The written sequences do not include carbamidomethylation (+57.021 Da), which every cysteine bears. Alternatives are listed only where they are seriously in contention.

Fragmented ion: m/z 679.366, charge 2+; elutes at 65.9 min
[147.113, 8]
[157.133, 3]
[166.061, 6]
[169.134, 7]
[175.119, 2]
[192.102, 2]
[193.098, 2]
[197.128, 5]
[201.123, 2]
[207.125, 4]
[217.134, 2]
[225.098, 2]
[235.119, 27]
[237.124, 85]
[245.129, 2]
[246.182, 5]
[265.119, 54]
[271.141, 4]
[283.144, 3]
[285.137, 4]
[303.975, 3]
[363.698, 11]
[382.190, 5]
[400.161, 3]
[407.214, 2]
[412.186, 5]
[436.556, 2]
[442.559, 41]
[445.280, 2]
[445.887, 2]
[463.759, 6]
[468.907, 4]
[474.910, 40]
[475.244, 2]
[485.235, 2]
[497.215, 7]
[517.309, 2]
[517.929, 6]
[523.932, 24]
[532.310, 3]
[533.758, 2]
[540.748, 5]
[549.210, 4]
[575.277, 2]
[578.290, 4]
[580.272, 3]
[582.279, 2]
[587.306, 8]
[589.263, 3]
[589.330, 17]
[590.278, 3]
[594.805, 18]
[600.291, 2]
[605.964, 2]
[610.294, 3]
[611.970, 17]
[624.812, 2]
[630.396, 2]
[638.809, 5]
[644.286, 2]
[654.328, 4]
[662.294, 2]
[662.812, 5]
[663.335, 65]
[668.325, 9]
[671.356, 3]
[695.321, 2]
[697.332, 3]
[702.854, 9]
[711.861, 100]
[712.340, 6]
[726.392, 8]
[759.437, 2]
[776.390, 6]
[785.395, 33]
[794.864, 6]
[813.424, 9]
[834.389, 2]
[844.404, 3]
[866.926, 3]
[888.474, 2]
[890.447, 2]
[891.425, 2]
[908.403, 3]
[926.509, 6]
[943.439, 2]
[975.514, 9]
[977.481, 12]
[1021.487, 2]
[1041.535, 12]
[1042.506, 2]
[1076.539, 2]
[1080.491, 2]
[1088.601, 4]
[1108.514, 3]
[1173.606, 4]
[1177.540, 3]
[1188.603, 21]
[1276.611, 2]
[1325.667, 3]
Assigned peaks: 147.113 y1; 890.447 y8; 977.481 y9; 1076.539 y10; 1173.606 y11; 587.306 y11++; 157.133 a2
Call: ALPVSSLVEEGEK, probable
Mods: none
Elemental formula: C59H100N14O22
Bonds covered: 5 of 12
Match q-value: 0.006
Observed mass: 1356.717 Da
Residues the ladder does not order: A1-L2, S6-E12

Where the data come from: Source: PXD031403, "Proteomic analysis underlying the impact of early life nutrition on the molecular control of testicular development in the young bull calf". This sample is of Bos taurus origin. The sample: material: testes parenchyma. Peptides were generated by digestion with trypsin. Fragmentation by HCD; spectra measured on Q Exactive.